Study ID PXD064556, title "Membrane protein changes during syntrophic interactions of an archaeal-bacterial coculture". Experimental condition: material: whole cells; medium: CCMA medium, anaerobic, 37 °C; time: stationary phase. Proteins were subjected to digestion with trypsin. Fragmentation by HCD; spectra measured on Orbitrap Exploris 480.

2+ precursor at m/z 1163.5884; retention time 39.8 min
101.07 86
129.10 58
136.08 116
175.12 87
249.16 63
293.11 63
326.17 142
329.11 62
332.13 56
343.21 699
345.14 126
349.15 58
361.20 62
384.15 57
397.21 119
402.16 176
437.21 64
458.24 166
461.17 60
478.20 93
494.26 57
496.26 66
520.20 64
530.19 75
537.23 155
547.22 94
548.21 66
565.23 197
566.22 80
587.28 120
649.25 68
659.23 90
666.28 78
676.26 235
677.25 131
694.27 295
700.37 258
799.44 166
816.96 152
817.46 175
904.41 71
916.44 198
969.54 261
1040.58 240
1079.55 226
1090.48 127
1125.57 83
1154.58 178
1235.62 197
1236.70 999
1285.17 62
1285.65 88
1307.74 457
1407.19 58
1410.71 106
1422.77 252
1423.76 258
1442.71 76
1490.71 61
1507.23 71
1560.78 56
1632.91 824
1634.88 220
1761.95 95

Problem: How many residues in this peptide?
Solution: 22 residues in total.

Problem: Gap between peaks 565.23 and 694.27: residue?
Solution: The two peaks differ by 129.04; this matches glutamate (E), residue mass 129.04.

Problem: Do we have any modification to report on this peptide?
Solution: No modification to report.

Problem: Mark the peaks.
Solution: 175.12 -> y1 +R, 343.21 -> y3 +PA, 458.24 -> y4 +D, 587.28 -> y5 +E, 700.37 -> y6 +L, 799.44 -> y7 +V, 969.54 -> y9 +GL, 1040.58 -> y10 +A, 1236.70 -> y12 +PV, 1307.74 -> y13 +A, 1422.77 -> y14 +D, 1632.91 -> y16 +PL, 816.96 -> y16²⁺, 1761.95 -> y17 +E, 345.14 -> b3 +TDQ, 402.16 -> b4 +G, 565.23 -> b5 +Y, 694.27 -> b6 +E, 904.41 -> b8 +PL, 1090.48 -> b10 +DA, 384.15 -> b4-H2O, 547.22 -> b5-H2O, 548.21 -> b5-NH3, 676.26 -> b6-H2O, 677.25 -> b6-NH3, 537.23 -> a5, 666.28 -> a6, 1154.58 -> p-H2O²⁺, 293.11 -> int(YE), 326.17 -> int(PLD), 349.15 -> int(QGY), 397.21 -> int(PLDA), 478.20 -> int(QGYE), 494.26 -> int(PLDAP), 101.07 -> Q immonium, 136.08 -> Y immonium, 817.46 -> y16²⁺ isotope, 1423.76 -> y14 isotope

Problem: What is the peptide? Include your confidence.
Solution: TDQGYEPLDAPVAGLVLEDPAR
Chance of being right: 0.99

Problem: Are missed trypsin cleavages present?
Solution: Missed cleavages: none.